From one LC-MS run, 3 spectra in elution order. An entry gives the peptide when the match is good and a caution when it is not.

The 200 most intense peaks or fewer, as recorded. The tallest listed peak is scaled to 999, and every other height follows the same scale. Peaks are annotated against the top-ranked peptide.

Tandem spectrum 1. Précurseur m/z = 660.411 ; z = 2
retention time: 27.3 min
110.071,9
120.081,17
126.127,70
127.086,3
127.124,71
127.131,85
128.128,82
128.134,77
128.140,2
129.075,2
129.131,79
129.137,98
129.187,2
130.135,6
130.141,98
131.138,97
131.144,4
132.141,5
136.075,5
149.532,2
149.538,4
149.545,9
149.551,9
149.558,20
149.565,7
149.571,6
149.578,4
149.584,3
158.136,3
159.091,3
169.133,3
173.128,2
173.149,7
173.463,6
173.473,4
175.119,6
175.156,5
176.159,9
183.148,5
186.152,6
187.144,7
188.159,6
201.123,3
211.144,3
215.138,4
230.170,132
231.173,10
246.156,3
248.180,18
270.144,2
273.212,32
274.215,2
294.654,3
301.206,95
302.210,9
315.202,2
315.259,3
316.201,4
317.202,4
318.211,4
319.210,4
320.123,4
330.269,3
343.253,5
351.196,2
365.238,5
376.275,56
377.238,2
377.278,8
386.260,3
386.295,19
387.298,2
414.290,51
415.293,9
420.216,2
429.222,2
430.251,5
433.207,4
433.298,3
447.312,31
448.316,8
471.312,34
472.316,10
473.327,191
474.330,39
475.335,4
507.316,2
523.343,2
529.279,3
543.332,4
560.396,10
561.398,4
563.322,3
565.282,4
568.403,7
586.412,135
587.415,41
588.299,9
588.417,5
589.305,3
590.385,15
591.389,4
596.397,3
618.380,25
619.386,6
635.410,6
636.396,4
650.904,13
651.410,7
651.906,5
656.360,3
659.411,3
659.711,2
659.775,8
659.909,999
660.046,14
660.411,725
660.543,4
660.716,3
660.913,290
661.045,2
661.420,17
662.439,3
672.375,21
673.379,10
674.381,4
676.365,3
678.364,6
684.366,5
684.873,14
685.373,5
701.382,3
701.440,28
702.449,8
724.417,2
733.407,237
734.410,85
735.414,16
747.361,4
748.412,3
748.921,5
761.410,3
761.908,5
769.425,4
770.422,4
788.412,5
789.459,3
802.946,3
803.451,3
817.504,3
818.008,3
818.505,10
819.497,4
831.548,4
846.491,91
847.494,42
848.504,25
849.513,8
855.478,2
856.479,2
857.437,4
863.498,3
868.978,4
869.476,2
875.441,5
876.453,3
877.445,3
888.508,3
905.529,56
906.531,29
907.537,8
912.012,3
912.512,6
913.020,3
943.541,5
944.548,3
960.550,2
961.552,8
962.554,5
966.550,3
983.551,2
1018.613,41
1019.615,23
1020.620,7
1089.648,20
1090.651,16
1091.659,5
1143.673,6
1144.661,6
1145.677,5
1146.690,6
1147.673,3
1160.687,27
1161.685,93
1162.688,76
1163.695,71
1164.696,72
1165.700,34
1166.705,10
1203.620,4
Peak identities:
120.08,immonium F
126.13,tag reporter
127.12,tag reporter
127.13,tag reporter
128.13,tag reporter
128.13,tag reporter
128.14,tag reporter
129.13,tag reporter
129.14,tag reporter
130.14,tag reporter
130.14,tag reporter
131.14,tag reporter
131.14,tag reporter
132.14,tag reporter+i
183.15,internal LP-CO
211.14,internal LP
230.17,cleaved tag
231.17,cleaved tag+i
273.21,a1
274.22,a1+i
301.21,b1
302.21,b1+i
320.12,internal GFD
376.28,y1
377.28,y1+i
386.30,a2
387.30,a2+i
414.29,b2
415.29,b2+i
433.21,internal LGFD
471.31,b3
472.32,b3+i
473.33,y2
474.33,y2+i
475.34,y2+2i
568.40,y3-H2O
586.41,y3
587.42,y3+i
588.42,y3+2i
590.39,a4
591.39,a4+i
618.38,b4
619.39,b4+i
650.90,precursor-H2O^2
651.41,precursor-H2O^2+i
651.91,precursor-H2O^2+2i
659.91,precursor^2
660.41,precursor^2+i
660.91,precursor^2+2i
661.42,precursor^2+3i
701.44,y4
702.45,y4+i
733.41,b5
734.41,b5+i
735.41,b5+2i
846.49,b6
847.49,b6+i
848.50,b6+2i
849.51,b6+3i
888.51,y6-NH3
905.53,y6
906.53,y6+i
907.54,y6+2i
943.54,b7
944.55,b7+i
1018.61,y7
1019.62,y7+i
1020.62,y7+2i
Match: (tmt)-ALGFDLPK(tmt) at M+1
Match probability: 99%
Not ruled out: none
Species: Chaetomium thermophilum

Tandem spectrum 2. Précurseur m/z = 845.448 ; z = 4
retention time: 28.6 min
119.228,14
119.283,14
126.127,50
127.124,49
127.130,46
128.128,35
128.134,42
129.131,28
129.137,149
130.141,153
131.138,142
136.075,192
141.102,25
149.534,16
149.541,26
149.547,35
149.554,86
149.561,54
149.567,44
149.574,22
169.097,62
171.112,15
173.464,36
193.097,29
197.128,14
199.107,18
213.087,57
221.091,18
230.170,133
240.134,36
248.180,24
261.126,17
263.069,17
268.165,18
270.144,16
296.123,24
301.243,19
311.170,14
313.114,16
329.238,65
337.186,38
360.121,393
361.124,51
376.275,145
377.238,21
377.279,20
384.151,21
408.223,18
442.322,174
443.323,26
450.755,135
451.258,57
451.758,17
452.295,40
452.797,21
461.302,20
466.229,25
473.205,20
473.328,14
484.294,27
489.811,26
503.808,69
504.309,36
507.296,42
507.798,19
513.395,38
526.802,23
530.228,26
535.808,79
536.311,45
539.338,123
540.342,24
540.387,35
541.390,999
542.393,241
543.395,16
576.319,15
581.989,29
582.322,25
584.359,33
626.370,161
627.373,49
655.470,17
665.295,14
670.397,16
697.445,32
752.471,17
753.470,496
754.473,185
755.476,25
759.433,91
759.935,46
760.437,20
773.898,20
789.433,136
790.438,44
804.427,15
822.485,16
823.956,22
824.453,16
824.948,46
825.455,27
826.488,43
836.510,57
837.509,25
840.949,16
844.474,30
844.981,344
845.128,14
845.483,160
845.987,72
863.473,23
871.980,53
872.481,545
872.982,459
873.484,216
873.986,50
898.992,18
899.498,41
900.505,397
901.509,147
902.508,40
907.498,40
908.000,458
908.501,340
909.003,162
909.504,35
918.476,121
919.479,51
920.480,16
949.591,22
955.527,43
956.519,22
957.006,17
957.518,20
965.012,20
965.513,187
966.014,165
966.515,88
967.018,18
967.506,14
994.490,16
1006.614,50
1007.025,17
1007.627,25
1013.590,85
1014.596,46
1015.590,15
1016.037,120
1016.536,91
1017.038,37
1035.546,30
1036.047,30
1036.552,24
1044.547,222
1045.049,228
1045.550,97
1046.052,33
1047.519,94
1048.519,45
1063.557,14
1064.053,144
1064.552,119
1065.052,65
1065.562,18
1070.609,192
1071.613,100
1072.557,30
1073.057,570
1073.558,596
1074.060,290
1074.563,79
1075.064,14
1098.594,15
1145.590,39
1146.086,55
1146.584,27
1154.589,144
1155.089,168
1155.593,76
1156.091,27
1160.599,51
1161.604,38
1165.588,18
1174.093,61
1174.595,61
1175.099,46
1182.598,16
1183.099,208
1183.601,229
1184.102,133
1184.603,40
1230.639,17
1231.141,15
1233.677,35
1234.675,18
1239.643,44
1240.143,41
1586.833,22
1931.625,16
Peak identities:
126.13,tag reporter
127.12,tag reporter
127.13,tag reporter
128.13,tag reporter
128.13,tag reporter
129.13,tag reporter
129.14,tag reporter
130.14,tag reporter
131.14,tag reporter
136.08,immonium Y
141.10,internal AP-CO
169.10,internal AP
171.11,internal LG
193.10,internal GY-CO
197.13,internal VP
213.09,internal PD
221.09,internal GY
230.17,cleaved tag
261.13,internal M(ox)L
263.07,internal DM(ox)
301.24,a1
329.24,b1
360.12,internal PDM(ox)
361.12,internal PDM(ox)+i
376.28,y1
377.28,y1+i
442.32,b2
443.32,b2+i
473.21,internal PDM(ox)L
513.40,a3
530.23,internal PDM(ox)LG
539.34,y2
540.34,y2+i
541.39,b3
542.39,b3+i
543.40,b3+2i
581.99,y10^3
582.32,y10^3+i
584.36,internal PEK(tmt)
626.37,y3
627.37,y3+i
697.45,internal PEK(tmt)L
753.47,b5
754.47,b5+i
755.48,b5+2i
759.43,y8^2
759.94,y8^2+i
760.44,y8^2+2i
789.43,y4
790.44,y4+i
823.96,y9^2
824.45,y9^2+i
826.49,internal PEK(tmt)LE
836.51,b6-CH4SO
837.51,b6-CH4SO+i
840.95,precursor-NH3^4
863.47,y10-H2O^2
872.48,y10^2
872.98,y10^2+i
873.48,y10^2+2i
873.99,y10^2+3i
898.99,y11-H2O^2
899.50,y11-H2O^2+i
900.51,b6
901.51,b6+i
902.51,b6+2i
908.00,y11^2
908.50,y11^2+i
909.00,y11^2+2i
909.50,y11^2+3i
918.48,y5
919.48,y5+i
920.48,y5+2i
949.59,b7-CH4SO
955.53,internal PEK(tmt)LEE
957.01,y12-NH3^2
965.51,y12^2
966.01,y12^2+i
966.52,y12^2+2i
967.02,y12^2+3i
1006.61,b8-CH4SO
1007.03,y13-H2O^2
1013.59,b7
1014.60,b7+i
1015.59,b7+2i
1016.04,y13^2
1016.54,y13^2+i
1017.04,y13^2+2i
1035.55,y14-H2O^2
1036.05,y14-H2O^2+i
1036.55,y14-H2O^2+2i
1044.55,y14^2
1045.05,y14^2+i
1045.55,y14^2+2i
1046.05,y14^2+3i
1047.52,y6
1048.52,y6+i
1064.05,y15-H2O^2
1064.55,y15-H2O^2+i
1065.05,y15-H2O^2+2i
1065.56,y15-H2O^2+3i
1070.61,b8
1071.61,b8+i
1073.06,y15^2
1073.56,y15^2+i
1074.06,y15^2+2i
1074.56,y15^2+3i
1145.59,y16-H2O^2
1146.09,y16-H2O^2+i
1146.58,y16-H2O^2+2i
1154.59,y16^2
1155.09,y16^2+i
1155.59,y16^2+2i
1156.09,y16^2+3i
1160.60,y7
1161.60,y7+i
1174.09,y17-H2O^2
1174.60,y17-H2O^2+i
1175.10,y17-H2O^2+2i
1183.10,y17^2
1183.60,y17^2+i
1184.10,y17^2+2i
1184.60,y17^2+3i
1233.68,b9
1234.68,b9+i
1239.64,y18^2
1240.14,y18^2+i
Match: (tmt)-VIVPDM(ox)LGYGGTDAPEK(tmt)LEEYSYK(tmt) at M+1
Match probability: 99%
Not ruled out: none
Species: Chaetomium thermophilum

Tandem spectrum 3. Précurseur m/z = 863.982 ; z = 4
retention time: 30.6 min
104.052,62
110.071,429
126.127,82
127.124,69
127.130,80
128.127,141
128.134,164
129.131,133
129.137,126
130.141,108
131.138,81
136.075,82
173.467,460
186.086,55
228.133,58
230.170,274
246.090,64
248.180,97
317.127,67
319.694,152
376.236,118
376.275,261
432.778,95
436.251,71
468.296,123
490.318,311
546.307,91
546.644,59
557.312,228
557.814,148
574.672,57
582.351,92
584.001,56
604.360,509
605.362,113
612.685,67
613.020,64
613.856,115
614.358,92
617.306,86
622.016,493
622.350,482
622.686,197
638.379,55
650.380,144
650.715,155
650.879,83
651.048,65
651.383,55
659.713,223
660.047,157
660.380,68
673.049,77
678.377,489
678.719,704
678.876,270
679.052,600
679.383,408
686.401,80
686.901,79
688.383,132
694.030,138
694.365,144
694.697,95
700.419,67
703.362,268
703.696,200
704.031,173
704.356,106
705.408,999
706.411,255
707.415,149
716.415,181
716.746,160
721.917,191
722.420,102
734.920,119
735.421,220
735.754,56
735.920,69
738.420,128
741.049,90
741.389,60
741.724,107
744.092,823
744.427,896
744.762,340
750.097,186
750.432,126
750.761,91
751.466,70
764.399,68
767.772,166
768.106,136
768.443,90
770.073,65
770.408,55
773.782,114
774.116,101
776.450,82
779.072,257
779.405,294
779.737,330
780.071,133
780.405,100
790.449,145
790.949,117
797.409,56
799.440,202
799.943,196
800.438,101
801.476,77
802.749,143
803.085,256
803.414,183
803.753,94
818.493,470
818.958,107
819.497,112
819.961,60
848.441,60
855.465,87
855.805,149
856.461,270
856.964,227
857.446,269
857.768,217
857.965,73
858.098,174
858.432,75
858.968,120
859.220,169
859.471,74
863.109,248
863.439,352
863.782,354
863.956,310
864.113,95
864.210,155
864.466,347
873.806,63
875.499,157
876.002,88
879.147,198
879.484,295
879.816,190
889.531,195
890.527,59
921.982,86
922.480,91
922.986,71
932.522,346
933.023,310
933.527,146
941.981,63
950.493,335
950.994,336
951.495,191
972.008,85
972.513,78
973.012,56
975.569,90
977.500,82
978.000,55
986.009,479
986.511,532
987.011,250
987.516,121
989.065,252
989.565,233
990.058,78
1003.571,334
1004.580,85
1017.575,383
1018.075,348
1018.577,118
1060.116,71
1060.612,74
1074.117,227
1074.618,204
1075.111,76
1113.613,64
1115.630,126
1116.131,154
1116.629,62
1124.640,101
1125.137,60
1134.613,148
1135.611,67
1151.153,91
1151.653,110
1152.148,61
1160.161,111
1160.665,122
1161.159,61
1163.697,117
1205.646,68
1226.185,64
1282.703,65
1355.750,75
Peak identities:
104.05,immonium M
110.07,immonium H
126.13,tag reporter
127.12,tag reporter
127.13,tag reporter
128.13,tag reporter
128.13,tag reporter
129.13,tag reporter
129.14,tag reporter
130.14,tag reporter
131.14,tag reporter
186.09,internal NA
228.13,internal LN
230.17,cleaved tag
246.09,internal MN
317.13,internal AMN
319.69,b3^2
376.24,b4^2
376.28,y1
432.78,b5^2
468.30,b6^2
490.32,y2
546.31,b13^3
546.64,b13^3+i
582.35,b8^2
584.00,b14^3
604.36,y3
605.36,y3+i
622.02,b15^3
622.35,b15^3+i
622.69,b15^3+2i
638.38,b3
659.71,b16^3
660.05,b16^3+i
660.38,b16^3+2i
678.72,b17^3
679.05,b17^3+i
679.38,b17^3+2i
686.40,b10^2
686.90,b10^2+i
688.38,y4-NH3
705.41,y4
706.41,y4+i
707.42,y4+2i
716.42,b18^3
716.75,b18^3+i
721.92,b11^2
722.42,b11^2+i
750.10,b19^3
750.43,b19^3+i
750.76,b19^3+2i
751.47,b4
790.45,b12^2
790.95,b12^2+i
818.49,y5
818.96,b13^2
819.50,y5+i
855.47,b22^3
855.81,b22^3+i
875.50,b14^2
876.00,b14^2+i
879.15,b23^3
879.48,b23^3+i
879.82,b23^3+2i
889.53,y6
890.53,y6+i
932.52,b15^2
933.02,b15^2+i
933.53,b15^2+2i
989.07,b16^2
989.57,b16^2+i
1003.57,y7
1004.58,y7+i
1017.58,b17^2
1018.08,b17^2+i
1018.58,b17^2+2i
1074.12,b18^2
1074.62,b18^2+i
1075.11,b18^2+2i
1115.63,b19-H2O^2
1116.13,b19-H2O^2+i
1116.63,b19-H2O^2+2i
1124.64,b19^2
1125.14,b19^2+i
1134.61,y8
1135.61,y8+i
1151.15,b20-H2O^2
1151.65,b20-H2O^2+i
1152.15,b20-H2O^2+2i
1160.16,b20^2
1160.67,b20^2+i
1161.16,b20^2+2i
1163.70,b8
1205.65,y9
1282.70,b22^2
Match: (tmt)-TIH(cam)ILAIDHAAHGLNIGLTAMNALTNNK(tmt)
Match probability: 70%
Not ruled out: none

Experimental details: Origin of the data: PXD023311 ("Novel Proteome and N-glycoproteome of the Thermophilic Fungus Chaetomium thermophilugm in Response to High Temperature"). The specimen is from Thermochaetoides thermophila. Sample conditions: strain: CGMCC 3.17990; material: mycelium; medium: CCM medium; time: 3 days growth; temperature: 30, 50 and 55 °C mixed in one TMT set; fraction: 16. The digesting enzyme was trypsin. Mass spectrometer: Q Exactive Plus. Fragmentation method: HCD.